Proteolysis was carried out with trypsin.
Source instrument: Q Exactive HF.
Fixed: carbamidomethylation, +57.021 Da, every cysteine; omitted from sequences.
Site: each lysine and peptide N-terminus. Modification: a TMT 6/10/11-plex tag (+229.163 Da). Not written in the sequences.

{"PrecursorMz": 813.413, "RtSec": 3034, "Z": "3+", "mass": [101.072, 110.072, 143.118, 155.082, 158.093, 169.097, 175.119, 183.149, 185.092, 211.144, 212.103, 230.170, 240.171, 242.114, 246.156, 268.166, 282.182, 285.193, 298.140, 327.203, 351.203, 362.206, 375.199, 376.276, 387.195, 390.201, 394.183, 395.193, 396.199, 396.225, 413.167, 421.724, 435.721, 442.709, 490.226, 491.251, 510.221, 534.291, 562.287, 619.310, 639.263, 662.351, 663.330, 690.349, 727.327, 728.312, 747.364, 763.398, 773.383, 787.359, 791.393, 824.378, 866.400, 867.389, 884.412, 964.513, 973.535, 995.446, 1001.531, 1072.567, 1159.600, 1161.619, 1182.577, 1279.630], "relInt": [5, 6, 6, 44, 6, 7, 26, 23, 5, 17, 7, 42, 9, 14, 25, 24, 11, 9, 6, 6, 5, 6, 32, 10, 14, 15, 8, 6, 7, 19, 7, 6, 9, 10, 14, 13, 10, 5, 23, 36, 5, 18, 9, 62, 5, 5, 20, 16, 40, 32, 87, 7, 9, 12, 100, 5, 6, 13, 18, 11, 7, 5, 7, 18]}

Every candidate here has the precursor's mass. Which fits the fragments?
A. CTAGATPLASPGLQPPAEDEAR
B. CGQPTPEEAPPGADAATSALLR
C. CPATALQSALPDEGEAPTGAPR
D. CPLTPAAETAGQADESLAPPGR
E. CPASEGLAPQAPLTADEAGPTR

The answer is A, CTAGATPLASPGLQPPAEDEAR. Matched b and y ions by option: 19 for A, 3 for B, 2 for C, 2 for D and 2 for E.

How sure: confident
What each peak is: {"y1": 175.119, "y2": 246.156, "y3": 375.199, "y4": 490.226, "y7": 787.359, "y7++": 394.183, "y8": 884.412, "y8++": 442.709, "y11": 1182.577, "y12": 1279.630, "b1": 390.201, "b2": 491.251, "b3": 562.287, "b4": 619.310, "b5": 690.349, "b6": 791.393, "b8": 1001.531, "b9": 1072.567, "b10": 1159.600, "y1-NH3": 158.093, "y8-H2O": 866.400, "y8-NH3": 867.389, "y9-NH3": 995.446, "b6-H2O": 773.383, "a1": 362.206, "a3": 534.291, "a5": 662.351, "a6": 763.398, "a8": 973.535, "int. PG": 155.082, "int. PA": 169.097, "int. PL-CO": 183.149, "int. SP": 185.092, "int. PL": 211.144, "int. SPG": 242.114, "int. PGL": 268.166, "int. PLA": 282.182, "int. PAE": 298.140, "int. PPAE": 395.193, "int. PGLQ": 396.225, "int. PAED": 413.167, "int. PPAED": 510.221, "int. PPAEDE": 639.263, "imm(Q)": 101.072, "tag ion": 230.170}